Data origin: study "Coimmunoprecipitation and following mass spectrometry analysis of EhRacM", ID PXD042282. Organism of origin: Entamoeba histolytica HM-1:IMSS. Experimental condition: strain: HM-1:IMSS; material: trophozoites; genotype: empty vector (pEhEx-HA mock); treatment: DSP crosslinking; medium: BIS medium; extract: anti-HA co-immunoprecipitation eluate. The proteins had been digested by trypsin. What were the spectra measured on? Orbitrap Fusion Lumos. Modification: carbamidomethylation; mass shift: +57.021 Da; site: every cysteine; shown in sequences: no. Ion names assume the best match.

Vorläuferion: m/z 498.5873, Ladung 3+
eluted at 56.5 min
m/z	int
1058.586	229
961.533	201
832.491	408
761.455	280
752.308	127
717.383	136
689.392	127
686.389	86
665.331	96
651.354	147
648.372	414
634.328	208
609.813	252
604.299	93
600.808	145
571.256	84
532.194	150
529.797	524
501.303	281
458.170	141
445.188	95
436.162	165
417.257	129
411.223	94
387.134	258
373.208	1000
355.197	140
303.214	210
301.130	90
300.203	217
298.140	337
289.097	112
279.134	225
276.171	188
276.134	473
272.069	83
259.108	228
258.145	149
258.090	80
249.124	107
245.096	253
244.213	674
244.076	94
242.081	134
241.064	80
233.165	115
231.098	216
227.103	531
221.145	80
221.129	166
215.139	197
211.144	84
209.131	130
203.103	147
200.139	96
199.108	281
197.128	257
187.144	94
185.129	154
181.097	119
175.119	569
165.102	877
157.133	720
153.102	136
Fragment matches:
373.208  y3 +PEK
501.303  y4 +K
648.372  y5 +F
761.455  y6 +L
832.491  y7 +A
961.533  y8 +E
1058.586  y9 +P
529.797  y9++
276.134  b2 +FQ
436.162  b3 +C
258.145  y2-H2O
355.197  y3-H2O
259.108  b2-NH3
298.140  int(PEA)
387.134  int(CPE)
411.223  int(PEAL)
458.170  int(CPEA)
686.389  int(PEALFK)
Best match: FQCPEALFKPEK
How sure: high, 99%
Error: +1.1 ppm; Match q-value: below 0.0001; Protein: Actin, putative (EHI_048630, C4M2X6); Position in protein: 598-609; Organism: Entamoeba histolytica; Precursor neutral mass: 1492.740 Da